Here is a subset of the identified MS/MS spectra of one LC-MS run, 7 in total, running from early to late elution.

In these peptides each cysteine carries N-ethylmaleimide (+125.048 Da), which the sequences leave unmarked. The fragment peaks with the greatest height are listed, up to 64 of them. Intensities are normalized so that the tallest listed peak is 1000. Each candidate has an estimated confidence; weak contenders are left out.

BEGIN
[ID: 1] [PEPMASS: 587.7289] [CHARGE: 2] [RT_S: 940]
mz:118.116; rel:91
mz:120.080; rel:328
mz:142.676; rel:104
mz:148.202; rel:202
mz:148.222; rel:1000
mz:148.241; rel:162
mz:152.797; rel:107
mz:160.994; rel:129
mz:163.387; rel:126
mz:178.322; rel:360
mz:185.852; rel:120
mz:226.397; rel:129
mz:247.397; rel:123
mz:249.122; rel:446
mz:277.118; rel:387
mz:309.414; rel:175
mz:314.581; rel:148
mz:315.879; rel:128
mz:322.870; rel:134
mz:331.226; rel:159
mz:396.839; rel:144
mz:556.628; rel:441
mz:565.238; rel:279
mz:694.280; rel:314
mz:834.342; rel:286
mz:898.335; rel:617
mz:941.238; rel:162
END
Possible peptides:
#1 FEGM[+15.9949]EGM[+15.9949]EGR (0.90)
Molecular formula: C46H71N13O19S2; Monoisotopic mass: 1173.4431 Da; Error: +0.2 ppm; Neutral mass: 1173.443 Da
Labelled peaks:
- 898.34: y8
- 249.12: a2
- 277.12: b2
- 120.08: Imm-F
- 694.28: y6
- 834.34: y8-CH4SO
- 565.24: y5

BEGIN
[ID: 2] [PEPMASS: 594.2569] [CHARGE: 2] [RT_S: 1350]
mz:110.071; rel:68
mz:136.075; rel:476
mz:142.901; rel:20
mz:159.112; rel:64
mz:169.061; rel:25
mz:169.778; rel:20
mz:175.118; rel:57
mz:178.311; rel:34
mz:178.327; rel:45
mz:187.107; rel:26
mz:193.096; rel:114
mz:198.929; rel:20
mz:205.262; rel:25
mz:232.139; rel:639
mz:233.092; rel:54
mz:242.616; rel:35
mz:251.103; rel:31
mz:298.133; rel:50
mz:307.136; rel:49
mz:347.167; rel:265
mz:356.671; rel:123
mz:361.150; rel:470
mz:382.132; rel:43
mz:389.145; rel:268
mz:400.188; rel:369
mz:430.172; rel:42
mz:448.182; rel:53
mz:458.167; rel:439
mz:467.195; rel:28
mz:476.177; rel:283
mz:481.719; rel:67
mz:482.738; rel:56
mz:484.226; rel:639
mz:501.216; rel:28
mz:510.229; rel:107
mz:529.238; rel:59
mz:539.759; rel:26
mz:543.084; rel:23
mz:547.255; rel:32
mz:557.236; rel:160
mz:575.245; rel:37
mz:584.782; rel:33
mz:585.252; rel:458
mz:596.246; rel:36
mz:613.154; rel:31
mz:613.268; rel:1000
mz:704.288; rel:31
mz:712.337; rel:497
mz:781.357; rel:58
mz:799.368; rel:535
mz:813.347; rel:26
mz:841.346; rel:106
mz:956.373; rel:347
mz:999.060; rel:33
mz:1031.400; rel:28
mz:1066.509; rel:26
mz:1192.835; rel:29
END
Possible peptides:
#1 [-17.0265]-QGGYSVEHDGR (0.99)
Molecular formula: C49H70N16O19; Monoisotopic mass: 1186.5003 Da; Error: -0.9 ppm; Neutral mass: 1186.499 Da
Labelled peaks:
- 613.27: y5
- 232.14: y2
- 484.23: y4
- 799.37: y7
- 712.34: y6
- 136.08: Imm-Y
- 361.15: a4
- 585.25: p-H2O^2
- 458.17: b5-H2O
- 400.19: y7^2
- 956.37: b9
- 476.18: b5
- 389.15: b4
- 347.17: y3
- 557.24: b6-H2O
- 356.67: y6^2
- 510.23: y9^2
- 841.35: b8
- 110.07: Imm-H
- 481.72: y8^2
- 159.11: int SV-CO
- 781.36: y7-H2O
- 175.12: y1
- 233.09: int YS-H2O
- 448.18: a5
- 298.13: y5-H2O^2
- 307.14: y5^2
- 382.13: int EHD
- 575.25: b6
- 596.25: y5-NH3
- 704.29: b7
- 251.10: int YS
- 467.20: y4-NH3
- 813.35: a8
- 187.11: int SV
- 169.06: b2

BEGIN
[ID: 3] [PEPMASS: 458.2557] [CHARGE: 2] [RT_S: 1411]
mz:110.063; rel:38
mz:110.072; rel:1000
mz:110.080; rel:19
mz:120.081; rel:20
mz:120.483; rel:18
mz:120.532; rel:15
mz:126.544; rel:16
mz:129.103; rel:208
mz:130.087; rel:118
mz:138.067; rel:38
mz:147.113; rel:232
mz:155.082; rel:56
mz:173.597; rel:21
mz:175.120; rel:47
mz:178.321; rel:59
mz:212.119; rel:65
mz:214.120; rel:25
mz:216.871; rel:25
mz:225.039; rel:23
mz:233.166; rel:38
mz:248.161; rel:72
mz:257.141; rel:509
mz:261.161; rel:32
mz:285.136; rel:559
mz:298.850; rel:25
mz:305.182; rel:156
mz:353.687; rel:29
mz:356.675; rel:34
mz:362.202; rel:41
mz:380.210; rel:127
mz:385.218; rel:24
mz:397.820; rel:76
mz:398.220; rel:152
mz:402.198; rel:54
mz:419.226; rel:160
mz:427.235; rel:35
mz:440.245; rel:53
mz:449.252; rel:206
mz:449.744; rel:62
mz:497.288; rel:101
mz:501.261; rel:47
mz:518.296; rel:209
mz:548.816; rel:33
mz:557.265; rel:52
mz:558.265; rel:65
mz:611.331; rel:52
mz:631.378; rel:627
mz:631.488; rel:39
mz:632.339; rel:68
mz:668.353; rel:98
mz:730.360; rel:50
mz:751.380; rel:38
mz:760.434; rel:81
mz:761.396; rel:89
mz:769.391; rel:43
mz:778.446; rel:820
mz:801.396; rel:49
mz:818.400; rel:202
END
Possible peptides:
#1 HFIVNGTK (0.99)
Molecular formula: C42H66N12O11; Monoisotopic mass: 914.4974 Da; Error: -0.6 ppm; Neutral mass: 914.497 Da
Labelled peaks:
- 110.07: Imm-H
- 778.45: y7
- 631.38: y6
- 285.14: b2
- 257.14: a2
- 147.11: y1
- 518.30: y5
- 129.10: y1-H2O
- 449.25: p-H2O^2
- 419.23: y4
- 305.18: y3
- 398.22: b3
- 380.21: b3-H2O
- 130.09: y1-NH3
- 497.29: b4
- 668.35: b6
- 760.43: y7-H2O
- 248.16: y2
- 449.74: p-NH3^2
- 402.20: y4-NH3
- 611.33: b5
- 233.17: int FI-CO
- 261.16: int FI
- 214.12: int VN
- 120.08: Imm-F

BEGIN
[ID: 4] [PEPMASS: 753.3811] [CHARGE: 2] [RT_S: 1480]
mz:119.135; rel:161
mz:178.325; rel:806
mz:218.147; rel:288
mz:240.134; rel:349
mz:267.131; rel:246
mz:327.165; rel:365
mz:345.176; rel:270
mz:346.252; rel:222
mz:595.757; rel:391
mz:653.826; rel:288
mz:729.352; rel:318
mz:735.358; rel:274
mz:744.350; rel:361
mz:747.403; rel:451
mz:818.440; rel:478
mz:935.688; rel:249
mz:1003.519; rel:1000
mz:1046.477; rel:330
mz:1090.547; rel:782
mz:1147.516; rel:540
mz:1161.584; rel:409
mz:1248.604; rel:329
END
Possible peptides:
#1 ASVSASGQASSAANVAK (0.90)
Molecular formula: C60H104N20O25; Monoisotopic mass: 1504.7481 Da; Error: -0.3 ppm; Neutral mass: 1504.748 Da
Labelled peaks:
- 1003.52: y11
- 1090.55: y12
- 818.44: y9
- 747.40: y8
- 1161.58: y13
- 327.17: b4-H2O
- 240.13: b3-H2O
- 1248.60: y14
- 218.15: y2
- 345.18: b4

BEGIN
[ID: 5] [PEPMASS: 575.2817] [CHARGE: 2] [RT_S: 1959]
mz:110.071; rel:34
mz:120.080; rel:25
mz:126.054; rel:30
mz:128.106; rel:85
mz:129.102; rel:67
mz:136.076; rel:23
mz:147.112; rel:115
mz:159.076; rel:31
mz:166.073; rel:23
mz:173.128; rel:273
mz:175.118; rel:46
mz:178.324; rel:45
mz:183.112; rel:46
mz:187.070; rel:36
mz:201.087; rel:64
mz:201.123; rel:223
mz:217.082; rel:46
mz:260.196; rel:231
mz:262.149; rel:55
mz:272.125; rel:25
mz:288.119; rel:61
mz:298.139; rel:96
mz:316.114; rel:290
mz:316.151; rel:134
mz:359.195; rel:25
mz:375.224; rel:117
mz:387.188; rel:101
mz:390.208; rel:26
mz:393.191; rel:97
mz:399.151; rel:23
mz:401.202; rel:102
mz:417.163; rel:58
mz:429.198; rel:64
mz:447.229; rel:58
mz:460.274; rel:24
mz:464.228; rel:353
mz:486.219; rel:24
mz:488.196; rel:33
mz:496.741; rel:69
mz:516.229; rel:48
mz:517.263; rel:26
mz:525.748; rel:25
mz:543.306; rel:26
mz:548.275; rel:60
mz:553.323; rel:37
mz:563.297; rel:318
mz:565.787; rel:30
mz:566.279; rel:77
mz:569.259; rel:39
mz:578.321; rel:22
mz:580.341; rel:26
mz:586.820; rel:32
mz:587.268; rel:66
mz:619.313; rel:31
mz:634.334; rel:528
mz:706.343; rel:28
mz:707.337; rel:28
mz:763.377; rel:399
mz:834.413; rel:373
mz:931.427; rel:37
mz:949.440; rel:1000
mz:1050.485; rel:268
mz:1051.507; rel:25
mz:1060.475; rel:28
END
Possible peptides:
#1 VTDAEAVAMSR (0.99)
Molecular formula: C46H80N14O18S; Monoisotopic mass: 1148.5496 Da; Error: -0.6 ppm; Neutral mass: 1148.549 Da
Labelled peaks:
- 949.44: y9
- 634.33: y6
- 763.38: y7
- 834.41: y8
- 464.23: y4
- 563.30: y5
- 316.11: int DAE
- 173.13: a2
- 1050.49: y10
- 201.12: b2
- 316.15: b3
- 387.19: b4
- 393.19: y3
- 298.14: b3-H2O
- 566.28: p-H2O^2
- 587.27: b6
- 201.09: int AE
- 288.12: int TDA
- 417.16: int TDAE
- 262.15: y2
- 516.23: b5
- 183.11: b2-H2O
- 217.08: int TD
- 175.12: y1
- 569.26: b6-H2O
- 931.43: y9-H2O
- 187.07: int DA
- 159.08: int DA-CO
- 272.13: int AEA
- 525.75: y10^2
- 359.20: a4

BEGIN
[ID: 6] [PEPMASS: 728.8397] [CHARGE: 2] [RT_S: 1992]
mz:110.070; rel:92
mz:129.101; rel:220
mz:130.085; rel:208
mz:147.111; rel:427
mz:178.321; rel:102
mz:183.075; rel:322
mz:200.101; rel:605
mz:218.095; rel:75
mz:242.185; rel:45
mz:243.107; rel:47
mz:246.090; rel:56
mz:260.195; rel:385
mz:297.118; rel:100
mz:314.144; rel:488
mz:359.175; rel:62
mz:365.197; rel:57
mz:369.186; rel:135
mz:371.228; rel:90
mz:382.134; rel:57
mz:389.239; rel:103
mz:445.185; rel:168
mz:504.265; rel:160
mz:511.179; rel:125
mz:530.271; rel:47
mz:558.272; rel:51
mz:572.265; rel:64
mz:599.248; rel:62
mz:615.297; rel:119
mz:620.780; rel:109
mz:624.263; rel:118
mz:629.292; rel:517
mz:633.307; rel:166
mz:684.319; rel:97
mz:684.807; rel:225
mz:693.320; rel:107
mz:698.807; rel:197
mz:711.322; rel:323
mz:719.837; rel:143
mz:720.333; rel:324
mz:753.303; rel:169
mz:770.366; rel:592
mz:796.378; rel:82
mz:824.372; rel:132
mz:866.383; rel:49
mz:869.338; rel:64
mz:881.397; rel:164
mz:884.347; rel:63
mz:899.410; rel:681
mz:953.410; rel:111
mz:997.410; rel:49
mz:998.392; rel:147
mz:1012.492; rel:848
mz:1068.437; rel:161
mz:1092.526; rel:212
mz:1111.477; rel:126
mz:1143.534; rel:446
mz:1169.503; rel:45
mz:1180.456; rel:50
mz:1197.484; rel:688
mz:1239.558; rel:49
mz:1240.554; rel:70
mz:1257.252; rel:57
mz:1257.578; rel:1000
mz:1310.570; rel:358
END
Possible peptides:
#1 AQNMLEHEDEIK (0.99)
Molecular formula: C60H97N17O23S; Monoisotopic mass: 1455.6664 Da; Error: -1.1 ppm; Neutral mass: 1455.665 Da
Labelled peaks:
- 1257.58: y10
- 1012.49: y8
- 1197.48: b10
- 899.41: y7
- 200.10: b2
- 770.37: y6
- 629.29: y10^2
- 314.14: b3
- 1143.53: y9
- 147.11: y1
- 260.20: y2
- 1310.57: b11
- 720.33: p-NH3^2
- 183.08: b2-NH3
- 684.81: y11-NH3^2
- 129.10: y1-H2O
- 130.09: y1-NH3
- 445.19: b4
- 633.31: y5
- 881.40: y7-H2O
- 1068.44: b9
- 504.27: y4
- 719.84: p-H2O^2
- 824.37: b7
- 511.18: int EHED
- 615.30: y5-H2O
- 953.41: b8
- 620.78: y10-NH3^2
- 693.32: y11^2
- 389.24: y3
- 297.12: b3-NH3
- 684.32: y11-H2O^2
- 110.07: Imm-H
- 371.23: y3-H2O
- 796.38: a7
- 218.10: int NM-CO
- 1240.55: y10-NH3
- 572.27: y9^2
- 359.18: int NML
- 599.25: b10^2
- 382.13: int HED
- 246.09: int NM
- 558.27: b5
- 1180.46: b10-NH3
- 1239.56: y10-H2O
- 530.27: a5
- 243.11: int QN
- 242.19: y2-H2O

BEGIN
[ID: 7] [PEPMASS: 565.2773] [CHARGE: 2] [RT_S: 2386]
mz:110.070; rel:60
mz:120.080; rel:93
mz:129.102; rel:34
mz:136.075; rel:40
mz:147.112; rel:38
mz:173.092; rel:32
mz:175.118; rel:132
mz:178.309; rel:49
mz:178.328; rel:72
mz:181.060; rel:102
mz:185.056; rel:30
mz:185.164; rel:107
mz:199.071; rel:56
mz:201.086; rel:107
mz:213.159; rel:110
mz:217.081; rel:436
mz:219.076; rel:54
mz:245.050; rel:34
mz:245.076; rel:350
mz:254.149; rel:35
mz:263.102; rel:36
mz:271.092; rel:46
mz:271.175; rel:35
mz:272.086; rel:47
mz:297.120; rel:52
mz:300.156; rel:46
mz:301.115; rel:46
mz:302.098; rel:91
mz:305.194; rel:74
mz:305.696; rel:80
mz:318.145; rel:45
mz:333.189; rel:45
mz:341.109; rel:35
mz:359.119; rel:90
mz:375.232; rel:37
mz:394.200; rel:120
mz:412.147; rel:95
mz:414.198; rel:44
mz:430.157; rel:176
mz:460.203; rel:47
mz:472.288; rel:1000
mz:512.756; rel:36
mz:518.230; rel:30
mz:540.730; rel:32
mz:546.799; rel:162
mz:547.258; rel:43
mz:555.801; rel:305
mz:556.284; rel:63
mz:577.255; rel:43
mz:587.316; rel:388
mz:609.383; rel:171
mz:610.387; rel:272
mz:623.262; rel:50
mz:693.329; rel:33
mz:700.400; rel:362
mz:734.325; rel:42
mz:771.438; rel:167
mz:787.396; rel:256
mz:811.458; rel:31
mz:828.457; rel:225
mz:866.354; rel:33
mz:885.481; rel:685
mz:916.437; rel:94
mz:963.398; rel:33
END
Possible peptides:
#1 DEGGAIDPSLR (0.99)
Molecular formula: C46H76N14O19; Monoisotopic mass: 1128.5411 Da; Error: -0.9 ppm; Neutral mass: 1128.540 Da
Labelled peaks:
- 472.29: y4
- 885.48: y9
- 217.08: a2
- 587.32: y5
- 700.40: y6
- 245.08: b2
- 828.46: y8
- 430.16: b5
- 771.44: y7
- 175.12: y1
- 412.15: b5-H2O
- 302.10: b3
- 359.12: b4
- 300.16: int AID
- 375.23: y3
- 271.18: y2-NH3
- 341.11: b4-H2O

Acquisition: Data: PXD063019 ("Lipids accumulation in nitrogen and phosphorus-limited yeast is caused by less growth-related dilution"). Species in the dataset: Yarrowia lipolytica and Rhodotorula toruloides. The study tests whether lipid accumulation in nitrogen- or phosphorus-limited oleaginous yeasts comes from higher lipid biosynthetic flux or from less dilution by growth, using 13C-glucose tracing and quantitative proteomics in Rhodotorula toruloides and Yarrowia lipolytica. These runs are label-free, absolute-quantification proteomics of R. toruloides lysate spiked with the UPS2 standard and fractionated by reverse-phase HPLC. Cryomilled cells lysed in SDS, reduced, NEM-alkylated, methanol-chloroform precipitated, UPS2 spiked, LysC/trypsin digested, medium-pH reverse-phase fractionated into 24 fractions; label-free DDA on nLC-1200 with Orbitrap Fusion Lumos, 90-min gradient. Experimental condition: strain: IFO0880; material: cells; method: label-free data-dependent acquisition, Orbitrap Fusion Lumos. Cleavage enzyme: trypsin. For these spectra the fragmentation method was HCD.